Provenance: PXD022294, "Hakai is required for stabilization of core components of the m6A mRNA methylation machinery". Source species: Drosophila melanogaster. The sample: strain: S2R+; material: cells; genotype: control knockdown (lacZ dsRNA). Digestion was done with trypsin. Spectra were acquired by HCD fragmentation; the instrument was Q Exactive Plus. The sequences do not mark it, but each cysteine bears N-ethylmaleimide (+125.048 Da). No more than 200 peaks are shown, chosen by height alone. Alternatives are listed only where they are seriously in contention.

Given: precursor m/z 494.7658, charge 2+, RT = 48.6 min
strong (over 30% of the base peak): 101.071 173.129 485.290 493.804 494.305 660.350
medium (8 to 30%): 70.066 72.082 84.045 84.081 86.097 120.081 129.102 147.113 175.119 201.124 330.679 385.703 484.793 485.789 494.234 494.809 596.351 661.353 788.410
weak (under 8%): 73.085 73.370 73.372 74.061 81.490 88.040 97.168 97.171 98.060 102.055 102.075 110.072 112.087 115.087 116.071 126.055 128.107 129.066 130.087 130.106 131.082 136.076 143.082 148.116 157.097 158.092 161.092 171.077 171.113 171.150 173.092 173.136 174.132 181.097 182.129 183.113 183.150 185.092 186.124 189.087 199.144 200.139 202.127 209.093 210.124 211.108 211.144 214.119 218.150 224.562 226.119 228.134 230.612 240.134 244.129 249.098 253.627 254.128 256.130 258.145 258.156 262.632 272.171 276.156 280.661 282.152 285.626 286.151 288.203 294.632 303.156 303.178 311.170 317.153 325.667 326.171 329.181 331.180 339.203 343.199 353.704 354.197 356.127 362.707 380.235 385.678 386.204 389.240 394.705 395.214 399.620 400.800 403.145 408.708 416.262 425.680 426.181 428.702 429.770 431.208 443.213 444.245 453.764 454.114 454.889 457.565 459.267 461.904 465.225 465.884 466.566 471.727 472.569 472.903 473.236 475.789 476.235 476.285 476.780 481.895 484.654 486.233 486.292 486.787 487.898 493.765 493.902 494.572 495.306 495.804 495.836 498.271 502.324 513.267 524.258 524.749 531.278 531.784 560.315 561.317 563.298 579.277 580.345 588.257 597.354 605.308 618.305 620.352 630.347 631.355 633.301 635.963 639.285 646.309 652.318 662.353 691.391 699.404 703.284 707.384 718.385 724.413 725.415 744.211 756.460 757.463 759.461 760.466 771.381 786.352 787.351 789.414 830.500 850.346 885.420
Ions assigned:
175.119 → y(1) +R
303.178 → y(2) +Q
416.262 → y(3) +L
563.298 → y(4) +M(ox)
282.152 → y(4)^2
660.350 → y(5) +P
330.679 → y(5)^2
788.410 → y(6) +Q
394.705 → y(6)^2
444.245 → y(7)^2 +V
201.124 → b(2) +TV
329.181 → b(3) +Q
158.092 → y(1)-NH3
286.151 → y(2)-NH3
596.351 → y(5)-CH4SO
724.413 → y(6)-CH4SO
771.381 → y(6)-NH3
362.707 → y(6)-CH4SO^2
183.113 → b(2)-H2O
311.170 → b(3)-H2O
74.061 → a(1)
173.129 → a(2)
70.066 → imm. P
72.082 → imm. V
84.045 → imm. Q-NH3
86.097 → imm. L/I
101.071 → imm. Q
112.087 → imm. R-NH3
73.085 → imm. V+i
102.075 → imm. Q+i
174.132 → a(2)+i
202.127 → b(2)+i
331.180 → y(5)^2+i
597.354 → y(5)-CH4SO+i
661.353 → y(5)+i
662.353 → y(5)+2i
725.415 → y(6)-CH4SO+i
789.414 → y(6)+i
First choice: TVQPM(ox)LQR [99%]
Monoisotopic mass: 987.5172 Da
Matched intensity: 31%
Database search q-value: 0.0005
Species: Drosophila melanogaster
Order not fixed by the main ion series: none
Likely co-fragmented peptide: STDKVVFDEHM(ox)R (3+), giving b(2) 189.087, b(5) 531.278, y(4) 588.257, b(6) 630.347, y(5) 703.284, y(6) 850.346